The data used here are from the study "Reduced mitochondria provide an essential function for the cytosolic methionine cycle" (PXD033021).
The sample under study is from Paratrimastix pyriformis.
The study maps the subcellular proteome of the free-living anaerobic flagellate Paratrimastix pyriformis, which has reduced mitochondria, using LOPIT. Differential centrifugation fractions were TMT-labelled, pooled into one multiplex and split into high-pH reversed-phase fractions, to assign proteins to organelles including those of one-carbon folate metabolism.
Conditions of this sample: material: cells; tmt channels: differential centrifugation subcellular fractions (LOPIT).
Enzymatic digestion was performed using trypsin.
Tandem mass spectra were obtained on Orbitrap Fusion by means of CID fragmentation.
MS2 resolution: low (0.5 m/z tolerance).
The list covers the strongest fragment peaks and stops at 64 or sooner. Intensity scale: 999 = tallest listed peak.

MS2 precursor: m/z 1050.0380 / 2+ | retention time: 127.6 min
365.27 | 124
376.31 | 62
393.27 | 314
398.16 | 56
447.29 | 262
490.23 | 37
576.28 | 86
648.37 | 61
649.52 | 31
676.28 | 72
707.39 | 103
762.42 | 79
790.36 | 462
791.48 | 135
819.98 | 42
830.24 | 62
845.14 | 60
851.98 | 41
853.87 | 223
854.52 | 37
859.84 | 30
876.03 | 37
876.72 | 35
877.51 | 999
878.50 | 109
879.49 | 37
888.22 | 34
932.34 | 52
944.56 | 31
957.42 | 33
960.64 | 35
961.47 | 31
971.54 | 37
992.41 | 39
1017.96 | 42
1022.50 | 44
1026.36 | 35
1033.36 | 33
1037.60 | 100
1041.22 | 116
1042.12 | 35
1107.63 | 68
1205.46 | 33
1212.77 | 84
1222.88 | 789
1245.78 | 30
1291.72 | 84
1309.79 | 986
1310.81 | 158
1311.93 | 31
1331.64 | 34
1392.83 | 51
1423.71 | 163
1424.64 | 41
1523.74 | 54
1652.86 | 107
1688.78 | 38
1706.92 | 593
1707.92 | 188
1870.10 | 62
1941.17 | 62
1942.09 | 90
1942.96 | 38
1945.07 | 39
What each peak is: y1 (376.31), y2 (447.29), y3 (576.28), y4 (707.39), y6 (877.51), y7 (992.41), y9 (1212.77), y10 (1309.79), y11 (1423.71), y13 (1706.92), y13++ (853.87), b1 (393.27), b2 (490.23), b3 (676.28), b4 (790.36), b7 (1107.63), b8 (1222.88), b10 (1392.83), b11 (1523.74), b12 (1652.86), y10-H2O (1291.72), y13-H2O (1688.78), b6-NH3 (1033.36), b8-NH3 (1205.46), a1 (365.27), a3 (648.37), a4 (762.42), a6 (1022.50), prec-H2O++ (1041.22), b4 isotope (791.48), y6 isotope (878.50), y10 isotope (1310.81), y11 isotope (1424.64), y13 isotope (1707.92)
First choice: (+229.16)-YPWNPYGDGLMEAK(+229.16)
Certainty: very strong
Elemental formula: C92[13C]8H145N19[15N]2O26S
Precursor mass error: +0.7 ppm
Share of listed intensity explained: 84%
Backbone bonds with an ion: 11 of 13
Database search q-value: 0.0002
From protein: Nicastrin (PAPYR_5294, A0ABQ8UHS9)
Position in protein: 137-150
Protein's organism: Paratrimastix pyriformis
Observed mass: 2098.061 Da
Order not shown by the fragments: Y6-G7, G9-L10